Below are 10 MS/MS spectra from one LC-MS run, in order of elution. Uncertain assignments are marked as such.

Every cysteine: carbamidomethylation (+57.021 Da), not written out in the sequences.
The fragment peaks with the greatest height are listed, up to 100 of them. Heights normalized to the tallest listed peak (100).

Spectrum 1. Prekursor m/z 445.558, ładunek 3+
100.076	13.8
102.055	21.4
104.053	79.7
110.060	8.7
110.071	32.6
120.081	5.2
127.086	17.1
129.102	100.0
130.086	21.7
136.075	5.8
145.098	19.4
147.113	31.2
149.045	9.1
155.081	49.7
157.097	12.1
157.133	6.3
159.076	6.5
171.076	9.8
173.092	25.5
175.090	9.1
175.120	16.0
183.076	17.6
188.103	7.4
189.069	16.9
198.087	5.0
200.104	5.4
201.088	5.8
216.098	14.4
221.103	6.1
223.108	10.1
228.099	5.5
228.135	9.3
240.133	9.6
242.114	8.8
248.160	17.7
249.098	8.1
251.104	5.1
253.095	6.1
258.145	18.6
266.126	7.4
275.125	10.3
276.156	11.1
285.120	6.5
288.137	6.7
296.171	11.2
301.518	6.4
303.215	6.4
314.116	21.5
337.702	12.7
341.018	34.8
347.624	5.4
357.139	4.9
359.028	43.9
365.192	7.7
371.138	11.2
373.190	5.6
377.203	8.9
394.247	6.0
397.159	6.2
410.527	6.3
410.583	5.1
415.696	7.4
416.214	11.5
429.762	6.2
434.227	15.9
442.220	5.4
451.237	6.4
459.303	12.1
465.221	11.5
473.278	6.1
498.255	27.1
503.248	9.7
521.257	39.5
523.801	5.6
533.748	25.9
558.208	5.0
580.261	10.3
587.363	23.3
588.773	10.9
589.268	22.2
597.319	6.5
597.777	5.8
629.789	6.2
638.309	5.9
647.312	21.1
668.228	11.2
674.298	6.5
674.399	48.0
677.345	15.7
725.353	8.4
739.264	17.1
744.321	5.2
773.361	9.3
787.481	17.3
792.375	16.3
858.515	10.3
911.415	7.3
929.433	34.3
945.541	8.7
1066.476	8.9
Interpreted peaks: 129.102 = y1-H2O; 147.113 = y1; 173.092 = b3++; 130.086 = y1-NH3; 102.055 = imm E; 416.214 = b4; 503.248 = b5; 415.696 = b8++; 303.215 = y2
Putative peptide: TKDASETPN[+0.9840]SRK
ID confidence: 0.25
Other candidates: TKDASETPNSRK selected as M+1, 0.15; TSEKGPLTDEEK selected as M+1, 0.05; something unlisted, 0.55

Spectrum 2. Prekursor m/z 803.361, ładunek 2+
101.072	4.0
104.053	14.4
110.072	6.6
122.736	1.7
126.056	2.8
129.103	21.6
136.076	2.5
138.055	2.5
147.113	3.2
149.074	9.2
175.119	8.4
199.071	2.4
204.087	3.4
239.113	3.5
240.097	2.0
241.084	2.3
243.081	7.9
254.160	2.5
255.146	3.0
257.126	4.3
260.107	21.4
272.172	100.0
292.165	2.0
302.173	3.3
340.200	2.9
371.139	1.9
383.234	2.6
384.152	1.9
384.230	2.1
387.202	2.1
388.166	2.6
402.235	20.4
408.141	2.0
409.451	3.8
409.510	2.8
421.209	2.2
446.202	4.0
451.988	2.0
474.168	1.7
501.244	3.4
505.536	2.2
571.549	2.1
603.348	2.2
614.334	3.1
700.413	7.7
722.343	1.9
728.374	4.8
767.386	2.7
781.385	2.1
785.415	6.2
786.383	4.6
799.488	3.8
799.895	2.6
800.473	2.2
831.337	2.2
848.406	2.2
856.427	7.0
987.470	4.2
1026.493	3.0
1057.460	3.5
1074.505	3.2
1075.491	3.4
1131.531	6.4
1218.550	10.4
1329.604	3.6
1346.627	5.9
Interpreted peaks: 272.172 = y2; 260.107 = b2; 104.053 = imm M; 1218.550 = y11; 175.119 = y1; 243.081 = b2-NH3; 856.427 = y7; 1131.531 = y10; 1346.627 = y12; 728.374 = y6; 257.126 = int QQ; 987.470 = y8; 101.072 = imm Q; 1329.604 = y12-NH3; 1057.460 = y9-NH3; 501.244 = y4; 1074.505 = y9; 614.334 = y5; 255.146 = y2-NH3; 388.166 = b3; 254.160 = y2-H2O; 387.202 = y3; 371.139 = b3-NH3
Putative peptide: MQQSGSMQNINDPR
ID confidence: 0.99
Residues the ladder does not order: M1-Q2

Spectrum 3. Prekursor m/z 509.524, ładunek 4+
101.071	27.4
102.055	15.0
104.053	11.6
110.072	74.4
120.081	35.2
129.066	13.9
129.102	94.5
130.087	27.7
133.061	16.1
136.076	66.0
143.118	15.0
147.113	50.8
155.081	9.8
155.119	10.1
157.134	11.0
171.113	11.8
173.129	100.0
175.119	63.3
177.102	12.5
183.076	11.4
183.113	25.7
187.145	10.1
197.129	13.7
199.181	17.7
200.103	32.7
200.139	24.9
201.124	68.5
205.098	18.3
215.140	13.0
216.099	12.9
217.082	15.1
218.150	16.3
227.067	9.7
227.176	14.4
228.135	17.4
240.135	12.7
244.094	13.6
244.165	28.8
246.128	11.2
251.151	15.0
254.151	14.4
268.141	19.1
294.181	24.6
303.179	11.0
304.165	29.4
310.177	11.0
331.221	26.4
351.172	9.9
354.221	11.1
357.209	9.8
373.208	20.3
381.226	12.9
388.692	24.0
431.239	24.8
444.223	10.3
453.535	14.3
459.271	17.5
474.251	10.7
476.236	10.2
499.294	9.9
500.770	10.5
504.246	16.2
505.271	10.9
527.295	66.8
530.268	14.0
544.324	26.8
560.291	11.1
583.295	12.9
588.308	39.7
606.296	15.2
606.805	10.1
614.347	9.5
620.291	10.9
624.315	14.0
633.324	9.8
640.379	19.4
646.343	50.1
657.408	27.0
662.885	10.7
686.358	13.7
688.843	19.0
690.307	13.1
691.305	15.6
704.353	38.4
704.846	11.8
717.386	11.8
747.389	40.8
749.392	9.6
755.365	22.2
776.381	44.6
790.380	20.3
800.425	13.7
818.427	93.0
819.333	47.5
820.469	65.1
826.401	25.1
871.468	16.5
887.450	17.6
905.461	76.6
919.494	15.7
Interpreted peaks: 129.102 = y1-H2O; 110.072 = imm H; 527.295 = b4; 147.113 = y1; 120.081 = imm F; 130.087 = y1-NH3; 101.071 = a1; 544.324 = y4; 431.239 = y3; 294.181 = y2; 640.379 = b5; 268.141 = b2-NH3; 688.843 = y11-NH3++; 102.055 = imm E; 624.315 = y10-H2O++; 381.226 = b3-NH3; 560.291 = y9-NH3++; 633.324 = y10++
Putative peptide: QRLELQEQHAQQIHFK selected as M+2
ID confidence: 0.99
Residues the ladder does not order: Q1-E4, E7-Q12

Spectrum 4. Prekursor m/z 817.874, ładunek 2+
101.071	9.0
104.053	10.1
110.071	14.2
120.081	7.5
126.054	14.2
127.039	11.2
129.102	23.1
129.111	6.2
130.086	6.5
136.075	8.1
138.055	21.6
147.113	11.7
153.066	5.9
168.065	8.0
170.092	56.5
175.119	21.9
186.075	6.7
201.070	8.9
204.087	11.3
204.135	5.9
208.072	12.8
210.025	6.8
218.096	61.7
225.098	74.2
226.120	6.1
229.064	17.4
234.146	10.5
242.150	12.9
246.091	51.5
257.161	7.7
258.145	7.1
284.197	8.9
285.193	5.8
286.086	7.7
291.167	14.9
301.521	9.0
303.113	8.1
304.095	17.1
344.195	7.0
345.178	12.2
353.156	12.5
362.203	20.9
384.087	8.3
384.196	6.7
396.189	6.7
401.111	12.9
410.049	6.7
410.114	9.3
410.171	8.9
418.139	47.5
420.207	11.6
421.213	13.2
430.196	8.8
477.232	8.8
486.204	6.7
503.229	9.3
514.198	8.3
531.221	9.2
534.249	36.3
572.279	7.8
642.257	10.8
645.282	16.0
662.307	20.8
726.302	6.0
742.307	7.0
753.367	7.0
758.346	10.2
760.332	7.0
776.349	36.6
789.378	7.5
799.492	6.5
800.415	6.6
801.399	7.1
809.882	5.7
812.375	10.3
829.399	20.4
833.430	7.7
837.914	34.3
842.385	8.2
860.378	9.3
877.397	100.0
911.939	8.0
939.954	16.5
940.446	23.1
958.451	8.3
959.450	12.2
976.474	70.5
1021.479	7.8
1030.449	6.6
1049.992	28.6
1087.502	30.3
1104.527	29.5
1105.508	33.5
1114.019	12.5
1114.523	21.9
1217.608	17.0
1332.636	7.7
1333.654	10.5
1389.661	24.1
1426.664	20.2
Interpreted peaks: 218.096 = a2; 246.091 = b2; 418.139 = b4; 534.249 = y5; 1087.502 = y10-NH3; 1104.527 = y10; 1389.661 = y13; 129.102 = y1-H2O; 362.203 = y3; 229.064 = b2-NH3; 304.095 = int MGD; 1217.608 = y11; 401.111 = b4-NH3; 345.178 = y3-NH3; 147.113 = y1; 642.257 = b6-H2O; 234.146 = y2; 104.053 = imm M; 503.229 = a5; 531.221 = b5; 101.071 = imm Q; 430.196 = y8-NH3++; 477.232 = y4; 958.451 = y9-NH3; 514.198 = b5-NH3; 303.113 = b3; 1332.636 = y12; 286.086 = b3-NH3; 742.307 = b7-NH3; 344.195 = y3-H2O; 130.086 = y1-NH3
Putative peptide: NMGDLEVT[+27.9949]NVGDQSK
ID confidence: 0.80
Other candidates: something unlisted, 0.20

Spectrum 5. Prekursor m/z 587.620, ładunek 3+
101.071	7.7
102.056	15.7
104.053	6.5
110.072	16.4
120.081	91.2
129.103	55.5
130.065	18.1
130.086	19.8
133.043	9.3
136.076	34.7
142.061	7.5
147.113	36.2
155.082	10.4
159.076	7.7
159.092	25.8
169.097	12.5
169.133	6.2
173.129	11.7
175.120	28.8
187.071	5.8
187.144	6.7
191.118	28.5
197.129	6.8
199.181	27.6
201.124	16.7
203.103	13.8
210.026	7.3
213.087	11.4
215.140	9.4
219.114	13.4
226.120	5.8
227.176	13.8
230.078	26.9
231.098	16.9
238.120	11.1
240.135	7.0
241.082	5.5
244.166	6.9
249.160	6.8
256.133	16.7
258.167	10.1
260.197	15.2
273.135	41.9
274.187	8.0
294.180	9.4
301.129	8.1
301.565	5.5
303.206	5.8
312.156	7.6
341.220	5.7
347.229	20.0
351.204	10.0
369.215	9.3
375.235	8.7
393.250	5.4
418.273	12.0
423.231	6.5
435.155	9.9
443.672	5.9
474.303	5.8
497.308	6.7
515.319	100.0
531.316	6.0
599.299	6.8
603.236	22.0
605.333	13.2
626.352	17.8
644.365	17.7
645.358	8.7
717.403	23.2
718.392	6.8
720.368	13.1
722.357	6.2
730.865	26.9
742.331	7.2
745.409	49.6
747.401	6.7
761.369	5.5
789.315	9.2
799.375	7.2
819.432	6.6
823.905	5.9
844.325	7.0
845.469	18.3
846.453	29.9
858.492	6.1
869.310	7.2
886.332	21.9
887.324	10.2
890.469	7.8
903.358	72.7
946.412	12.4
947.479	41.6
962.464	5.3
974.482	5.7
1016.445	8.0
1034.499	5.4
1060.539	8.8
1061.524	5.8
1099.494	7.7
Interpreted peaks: none
Putative peptide: unidentified

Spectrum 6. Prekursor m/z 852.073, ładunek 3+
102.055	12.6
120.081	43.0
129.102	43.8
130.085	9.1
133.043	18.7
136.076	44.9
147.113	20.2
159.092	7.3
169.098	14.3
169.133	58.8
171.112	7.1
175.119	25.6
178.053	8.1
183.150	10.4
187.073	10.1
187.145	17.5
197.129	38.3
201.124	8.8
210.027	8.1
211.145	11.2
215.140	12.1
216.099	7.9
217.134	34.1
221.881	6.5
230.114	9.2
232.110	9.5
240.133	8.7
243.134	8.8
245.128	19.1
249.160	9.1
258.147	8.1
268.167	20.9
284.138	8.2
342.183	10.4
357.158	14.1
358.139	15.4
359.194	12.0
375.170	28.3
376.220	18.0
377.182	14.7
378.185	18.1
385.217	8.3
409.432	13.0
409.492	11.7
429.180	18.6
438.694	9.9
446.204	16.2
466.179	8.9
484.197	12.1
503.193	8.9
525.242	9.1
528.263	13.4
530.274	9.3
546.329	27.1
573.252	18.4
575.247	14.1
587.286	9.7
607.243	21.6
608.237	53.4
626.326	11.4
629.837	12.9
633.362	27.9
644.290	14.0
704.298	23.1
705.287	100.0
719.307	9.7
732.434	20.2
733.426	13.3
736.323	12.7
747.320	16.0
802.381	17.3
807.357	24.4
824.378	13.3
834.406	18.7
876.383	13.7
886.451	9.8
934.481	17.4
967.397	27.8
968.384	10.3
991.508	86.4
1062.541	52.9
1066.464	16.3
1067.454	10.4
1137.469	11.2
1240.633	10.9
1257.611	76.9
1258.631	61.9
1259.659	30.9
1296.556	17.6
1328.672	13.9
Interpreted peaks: 991.508 = y10; 1062.541 = y11; 136.076 = imm Y; 129.102 = y1-H2O; 633.362 = y6; 967.397 = b8; 546.329 = y5; 807.357 = b7; 268.167 = int PVA; 732.434 = y7; 147.113 = y1; 133.043 = imm C(cam); 573.252 = b5; 376.220 = y3; 1296.556 = b11; 934.481 = y9; 1066.464 = b9; 169.098 = b2; 644.290 = b6; 629.837 = y13++; 736.323 = int PLMCAY; 102.055 = imm E; 359.194 = y3-NH3; 1240.633 = y13-H2O; 130.085 = y1-NH3; 240.133 = int SGI-H2O; 258.147 = int SGI; 216.099 = int AGS
Putative peptide: APLMCAYCVTEPVAGSDVSGIQTK
ID confidence: 0.99
Protein match: Medium-chain specific acyl-CoA dehydrogenase, mitochondrial (DPMN_179568, A0A9D4IKW3)
Residues: 154-177
Residues the ladder does not order: A1-P2, L3-C5, T10-E11, P12-V13, S16-D17, G20-I21, Q22-T23

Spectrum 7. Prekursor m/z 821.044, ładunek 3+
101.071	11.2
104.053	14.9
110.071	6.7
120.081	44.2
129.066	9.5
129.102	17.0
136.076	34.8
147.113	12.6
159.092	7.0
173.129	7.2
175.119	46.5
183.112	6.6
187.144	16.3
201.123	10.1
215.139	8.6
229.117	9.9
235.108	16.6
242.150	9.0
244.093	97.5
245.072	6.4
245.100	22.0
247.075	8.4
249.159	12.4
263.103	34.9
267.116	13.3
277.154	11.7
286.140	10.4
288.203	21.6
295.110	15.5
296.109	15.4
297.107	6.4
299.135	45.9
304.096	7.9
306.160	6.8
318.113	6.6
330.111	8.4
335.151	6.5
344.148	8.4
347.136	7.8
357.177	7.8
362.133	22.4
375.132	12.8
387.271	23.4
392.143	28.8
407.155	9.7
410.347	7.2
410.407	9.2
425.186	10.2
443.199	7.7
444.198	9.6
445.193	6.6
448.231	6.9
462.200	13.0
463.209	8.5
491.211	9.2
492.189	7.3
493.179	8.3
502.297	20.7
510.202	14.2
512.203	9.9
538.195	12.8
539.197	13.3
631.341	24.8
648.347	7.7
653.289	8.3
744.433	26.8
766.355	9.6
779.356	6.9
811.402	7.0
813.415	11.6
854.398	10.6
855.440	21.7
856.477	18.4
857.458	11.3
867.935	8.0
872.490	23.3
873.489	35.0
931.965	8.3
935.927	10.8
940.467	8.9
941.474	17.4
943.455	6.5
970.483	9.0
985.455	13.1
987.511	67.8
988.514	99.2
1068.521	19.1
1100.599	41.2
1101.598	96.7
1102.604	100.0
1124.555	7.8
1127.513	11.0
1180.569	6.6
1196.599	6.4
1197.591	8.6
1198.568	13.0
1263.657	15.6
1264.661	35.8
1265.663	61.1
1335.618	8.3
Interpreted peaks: 120.081 = imm F; 263.103 = b2; 136.076 = imm Y; 392.143 = b3; 129.102 = y1-H2O; 235.108 = a2; 104.053 = imm M; 985.455 = y17++; 1198.568 = y10; 147.113 = y1; 1127.513 = y9; 935.927 = y16++; 766.355 = y6; 491.211 = b4; 1335.618 = y11; 110.071 = imm H; 1180.569 = y10-H2O
Putative peptide: FDEVVGLDYSHAFVDMCNTLK selected as M+1
ID confidence: 0.90
Protein match: Methyltransferase type 11 domain-containing protein (DPMN_101365, A0A9D4R9N1)
Residues: 117-137
Residues the ladder does not order: F1-D2, G6-S10, F13-D15, M16-L20

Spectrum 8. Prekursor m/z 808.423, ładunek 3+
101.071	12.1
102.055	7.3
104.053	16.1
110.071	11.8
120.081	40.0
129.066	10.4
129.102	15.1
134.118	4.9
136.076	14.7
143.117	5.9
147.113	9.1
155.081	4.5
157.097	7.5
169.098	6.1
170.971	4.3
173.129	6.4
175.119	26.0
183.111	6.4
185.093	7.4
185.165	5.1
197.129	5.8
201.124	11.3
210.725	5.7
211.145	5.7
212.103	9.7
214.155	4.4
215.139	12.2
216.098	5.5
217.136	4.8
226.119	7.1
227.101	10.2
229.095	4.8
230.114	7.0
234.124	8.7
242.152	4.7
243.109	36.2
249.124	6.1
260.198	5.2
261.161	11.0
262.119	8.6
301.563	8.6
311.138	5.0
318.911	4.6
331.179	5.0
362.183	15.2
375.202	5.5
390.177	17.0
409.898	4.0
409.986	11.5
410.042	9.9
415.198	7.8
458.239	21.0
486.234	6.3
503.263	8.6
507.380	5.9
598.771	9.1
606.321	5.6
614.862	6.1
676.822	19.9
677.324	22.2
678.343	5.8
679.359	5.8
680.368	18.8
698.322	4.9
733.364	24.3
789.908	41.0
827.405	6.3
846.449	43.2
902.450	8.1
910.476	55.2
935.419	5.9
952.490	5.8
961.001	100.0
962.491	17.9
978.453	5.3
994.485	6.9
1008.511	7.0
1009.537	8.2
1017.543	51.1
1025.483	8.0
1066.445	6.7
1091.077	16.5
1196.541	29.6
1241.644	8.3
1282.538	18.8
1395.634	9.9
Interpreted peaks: none
Putative peptide: unidentified

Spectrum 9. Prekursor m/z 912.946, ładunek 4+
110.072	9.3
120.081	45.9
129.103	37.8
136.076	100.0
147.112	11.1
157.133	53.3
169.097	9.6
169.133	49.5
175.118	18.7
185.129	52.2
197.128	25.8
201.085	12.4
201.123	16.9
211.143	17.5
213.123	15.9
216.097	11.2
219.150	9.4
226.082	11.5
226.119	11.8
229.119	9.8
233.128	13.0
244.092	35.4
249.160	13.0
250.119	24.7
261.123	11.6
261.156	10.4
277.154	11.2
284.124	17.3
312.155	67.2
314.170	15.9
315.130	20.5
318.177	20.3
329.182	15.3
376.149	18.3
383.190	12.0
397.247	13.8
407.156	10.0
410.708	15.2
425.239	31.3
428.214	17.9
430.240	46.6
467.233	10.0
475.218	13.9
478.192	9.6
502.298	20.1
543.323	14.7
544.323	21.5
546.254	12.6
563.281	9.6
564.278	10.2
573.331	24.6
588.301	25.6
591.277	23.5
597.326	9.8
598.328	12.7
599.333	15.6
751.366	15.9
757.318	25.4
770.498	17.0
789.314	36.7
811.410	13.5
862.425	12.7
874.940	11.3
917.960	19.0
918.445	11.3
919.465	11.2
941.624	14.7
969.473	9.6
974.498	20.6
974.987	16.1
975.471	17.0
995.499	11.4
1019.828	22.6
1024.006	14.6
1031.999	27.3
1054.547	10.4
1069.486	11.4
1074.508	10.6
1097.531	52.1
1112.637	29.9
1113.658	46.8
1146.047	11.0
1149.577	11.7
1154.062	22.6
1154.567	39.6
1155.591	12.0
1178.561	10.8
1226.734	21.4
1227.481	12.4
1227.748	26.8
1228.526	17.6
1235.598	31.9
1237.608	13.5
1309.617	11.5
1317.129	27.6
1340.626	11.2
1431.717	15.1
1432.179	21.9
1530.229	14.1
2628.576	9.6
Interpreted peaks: 136.076 = imm Y; 312.155 = int PVD; 157.133 = a2; 185.129 = b2; 1097.531 = y20++; 1154.567 = y21++ iso1; 129.103 = y1-H2O; 1235.598 = y22++; 425.239 = int PVDL; 1317.129 = y23++; 1031.999 = y19++; 588.301 = int PVDLY; 573.331 = y6; 591.277 = b5; 1154.062 = y21++; 1019.828 = y27+++; 974.498 = y18++; 315.130 = int AEN; 318.177 = y3; 502.298 = y5; 917.960 = y17++; 428.214 = b4; 314.170 = b3; 751.366 = int PVDLYY; 475.218 = int YPVD; 1155.591 = y11-NH3; 147.112 = y1; 1178.561 = b10; 261.156 = y2; 407.156 = int ENY; 478.192 = int AENY; 563.281 = a5
Putative peptide: LAENYPVDLYYLMDLSNSMKDDKENLAALGNK selected as M+1
ID confidence: 0.99
Residues the ladder does not order: L1-A2, P6-L9, S16-L26, A28-L29

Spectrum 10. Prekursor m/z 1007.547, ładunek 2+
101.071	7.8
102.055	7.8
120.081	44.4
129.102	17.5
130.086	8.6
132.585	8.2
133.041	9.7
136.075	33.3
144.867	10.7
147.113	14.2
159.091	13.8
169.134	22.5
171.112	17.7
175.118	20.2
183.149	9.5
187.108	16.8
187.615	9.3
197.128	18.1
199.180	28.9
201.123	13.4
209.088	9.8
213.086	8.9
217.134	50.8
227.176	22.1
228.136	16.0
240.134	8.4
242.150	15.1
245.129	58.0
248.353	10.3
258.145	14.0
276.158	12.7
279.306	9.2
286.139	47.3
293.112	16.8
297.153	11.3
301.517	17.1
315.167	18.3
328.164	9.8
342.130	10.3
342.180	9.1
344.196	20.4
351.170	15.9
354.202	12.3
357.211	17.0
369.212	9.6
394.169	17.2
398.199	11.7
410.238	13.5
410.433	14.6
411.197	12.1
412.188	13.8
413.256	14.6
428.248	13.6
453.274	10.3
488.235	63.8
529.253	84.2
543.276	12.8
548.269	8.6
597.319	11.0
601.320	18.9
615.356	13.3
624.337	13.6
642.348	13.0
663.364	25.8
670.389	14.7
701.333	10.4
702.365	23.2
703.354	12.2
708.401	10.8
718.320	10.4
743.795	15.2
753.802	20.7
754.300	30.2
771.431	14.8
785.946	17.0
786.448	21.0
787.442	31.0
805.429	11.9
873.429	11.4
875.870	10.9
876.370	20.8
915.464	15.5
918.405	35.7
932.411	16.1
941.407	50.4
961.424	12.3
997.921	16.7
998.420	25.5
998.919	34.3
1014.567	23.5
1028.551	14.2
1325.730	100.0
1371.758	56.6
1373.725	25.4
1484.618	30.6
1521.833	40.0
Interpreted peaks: 529.253 = b6; 488.235 = y4; 1371.758 = y12; 286.139 = b3; 120.081 = imm F; 702.365 = y6; 344.196 = int PFV; 601.320 = y5; 315.167 = int NVT; 171.112 = b2; 129.102 = y1-H2O; 357.211 = int VSGL; 915.464 = y8; 771.431 = y14++; 670.389 = int PFVINV; 1028.551 = y9; 147.113 = y1; 258.145 = a3; 624.337 = b7-H2O; 428.248 = int INVT; 642.348 = b7; 276.158 = y2; 297.153 = int NVT-H2O; 342.130 = int PDE; 130.086 = y1-NH3; 102.055 = imm E
Putative peptide: GIDVSGLPFVINVTLPDEK selected as M+1
ID confidence: 0.99
Protein match: ATP-dependent RNA helicase (DPMN_173878, A0A9D4E3P8)
Residues: 526-544
Residues the ladder does not order: G1-I2, V4-S5, P8-V10, N12-V13, P16-D17

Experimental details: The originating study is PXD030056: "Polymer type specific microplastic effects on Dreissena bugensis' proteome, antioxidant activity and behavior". Origin (species): Dreissena rostriformis bugensis. Sample details: material: digestive gland. Peptides were generated by digestion with trypsin. Note that the instrument was Q Exactive HF-X.